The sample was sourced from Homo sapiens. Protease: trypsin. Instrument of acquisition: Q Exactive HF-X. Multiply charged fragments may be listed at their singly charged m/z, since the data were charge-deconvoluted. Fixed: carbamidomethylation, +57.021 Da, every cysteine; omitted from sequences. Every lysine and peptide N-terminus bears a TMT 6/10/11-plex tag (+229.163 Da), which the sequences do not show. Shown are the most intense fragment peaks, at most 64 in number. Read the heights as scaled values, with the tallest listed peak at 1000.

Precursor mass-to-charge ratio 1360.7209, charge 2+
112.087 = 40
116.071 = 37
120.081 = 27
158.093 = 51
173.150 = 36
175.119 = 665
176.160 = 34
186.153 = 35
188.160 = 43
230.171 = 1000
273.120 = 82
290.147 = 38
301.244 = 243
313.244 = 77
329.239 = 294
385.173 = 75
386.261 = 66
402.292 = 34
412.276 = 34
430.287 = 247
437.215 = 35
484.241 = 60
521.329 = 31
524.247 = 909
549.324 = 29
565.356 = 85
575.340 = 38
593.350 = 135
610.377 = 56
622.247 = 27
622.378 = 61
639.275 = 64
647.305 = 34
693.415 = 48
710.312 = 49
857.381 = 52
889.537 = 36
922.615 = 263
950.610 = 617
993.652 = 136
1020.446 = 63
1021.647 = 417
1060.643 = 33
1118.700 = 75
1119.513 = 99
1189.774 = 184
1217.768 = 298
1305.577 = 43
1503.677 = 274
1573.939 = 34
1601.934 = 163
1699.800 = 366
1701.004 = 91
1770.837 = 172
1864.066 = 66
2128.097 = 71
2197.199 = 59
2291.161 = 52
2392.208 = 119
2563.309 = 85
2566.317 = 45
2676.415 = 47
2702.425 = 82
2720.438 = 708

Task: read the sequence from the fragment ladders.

Precursor at m/z 1360.7209 and 2+, hence neutral mass 2719.427 Da.

The y-ion series, read from the C-terminus, with a start of 19.018 (water plus a proton):
y1 175.119: +156.101 = R
y2 290.147: +115.028 = D
y3 437.215: +147.068 = F
y4 524.247: +87.032 = S
y5 639.275: +115.028 = D
y6 710.312: +71.037 = A
y7 857.381: +147.069 = F
y8 1020.446: +163.065 = Y
y9 1119.513: +99.067 = V
y? 1305.577: +186.064 = tentatively W, or A + D, or E + G, order unknown
y? 1503.677: +198.100 = tentatively P + T, order unknown
y? 1699.800: +196.123 = tentatively P + V, order unknown
y? 1770.837: +71.037 = A
y? 2128.097: +357.260 = K(+229.16)
y? 2291.161: +163.064 = Y
y? 2392.208: +101.047 = T
Final y -> MH+: 328.23 = V with the terminal +229.16

b series, reading in from the N-terminus, initial value a proton (1.007):
b1 329.239: +328.232 = V with the terminal +229.16
b2 430.287: +101.048 = T
b3 593.350: +163.063 = Y
b4 950.610: +357.260 = K(+229.16)
b5 1021.647: +71.037 = A
b6 1118.700: +97.053 = P
b7 1217.768: +99.068 = V
b? 1601.934: +384.166 = an unresolved gap
b? 1701.004: +99.070 = V
b? 1864.066: +163.062 = Y
b? 2197.199: +333.133 = tentatively F + W, or M(+15.99) + W, order unknown

Sequence with mass gaps: VTYKAPV<198.100><186.064>VYFADSFDR.

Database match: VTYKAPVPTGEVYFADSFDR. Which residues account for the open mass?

198.100: PT, 198.100 by calculation
186.064: GE, 186.064 by calculation
The peptide's calculated mass is 2719.426 Da.

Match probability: 0.99
Explained peaks: 230.171: whole tag | 524.247: y4 | 2720.438: parent | 175.119: y1 | 950.610: b4 | 1021.647: b5 | 1699.800: y15 | 1217.768: b7 | 329.239: b1 | 1503.677: y13 | 922.615: a4 | 430.287: b2 | 301.244: a1 | 1189.774: a7 | 1770.837: y16 | 1601.934: b11 | 993.652: a5 | 593.350: b3 | 2392.208: y19 | 1119.513: y9 | 1701.004: b12 | 565.356: a3 | 273.120: y2-NH3 | 385.173: internal PTGE | 1118.700: b6 | 2128.097: y17 | 1864.066: b13 | 639.275: y5 | 1020.446: y8 | 622.378: internal TYK | 484.241: internal PTGEV | 2197.199: b16 | 857.381: y7 | 2291.161: y18 | 158.093: y1-NH3 | 710.312: y6 | 693.415: internal TYKA | 1305.577: y11 | 112.087: immonium R-NH3 | 290.147: y2 | 575.340: b3-H2O | 437.215: y3 | 1573.939: a11 | 412.276: b2-H2O | 647.305: internal PTGEVY | 402.292: a2 | 521.329: internal YK | 120.081: immonium F | 622.247: y5-NH3